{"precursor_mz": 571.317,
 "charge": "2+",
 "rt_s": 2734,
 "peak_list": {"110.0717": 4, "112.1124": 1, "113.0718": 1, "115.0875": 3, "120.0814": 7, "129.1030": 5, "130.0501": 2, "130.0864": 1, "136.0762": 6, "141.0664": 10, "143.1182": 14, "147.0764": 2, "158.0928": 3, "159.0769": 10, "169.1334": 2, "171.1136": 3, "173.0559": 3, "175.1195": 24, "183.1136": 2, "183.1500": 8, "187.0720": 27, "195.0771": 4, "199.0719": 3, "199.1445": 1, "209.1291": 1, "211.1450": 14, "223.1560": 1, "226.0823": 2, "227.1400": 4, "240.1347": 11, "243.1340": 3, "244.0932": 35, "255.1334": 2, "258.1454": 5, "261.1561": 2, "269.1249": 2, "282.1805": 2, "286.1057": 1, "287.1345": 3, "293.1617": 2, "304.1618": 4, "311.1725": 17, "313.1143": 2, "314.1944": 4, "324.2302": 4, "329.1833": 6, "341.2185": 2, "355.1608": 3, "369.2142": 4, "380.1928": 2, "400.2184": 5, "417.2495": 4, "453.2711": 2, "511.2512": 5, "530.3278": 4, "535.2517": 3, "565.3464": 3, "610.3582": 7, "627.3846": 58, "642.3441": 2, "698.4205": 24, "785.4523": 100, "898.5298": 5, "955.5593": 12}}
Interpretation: ADGLSAPLIER [0.99]
PTMs: none | Calculated monoisotopic mass: 1140.6139 Da | Explained intensity: 79% | Bonds covered: 9 of 10 | Order not shown by the fragments: A1-D2
Fragment matches: 175.1195: y1, 304.1618: y2, 417.2495: y3, 530.3278: y4, 627.3846: y5, 314.1944: y5^2, 698.4205: y6, 785.4523: y7, 898.5298: y8, 955.5593: y9, 187.0720: b2, 244.0932: b3, 158.0928: y1-NH3, 287.1345: y2-NH3, 400.2184: y3-NH3, 610.3582: y5-NH3, 226.0823: b3-H2O, 159.0769: a2, 143.1182: internal-GL-CO, 171.1136: internal-GL, 173.0559: internal-DG, 183.1500: internal-PL-CO, 211.1450: internal-PL, 240.1347: internal-GLS-H2O, 243.1340: internal-IE, 258.1454: internal-GLS, 282.1805: internal-APL, 324.2302: internal-PLI, 329.1833: internal-GLSA, 369.2142: internal-LSAP, 453.2711: internal-PLIE

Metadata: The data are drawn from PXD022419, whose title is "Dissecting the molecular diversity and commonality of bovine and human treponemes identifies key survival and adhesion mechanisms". Sample details: material: cell pellet. The protein sample was treated with trypsin for digestion. The experiment used Q Exactive as its mass spectrometer.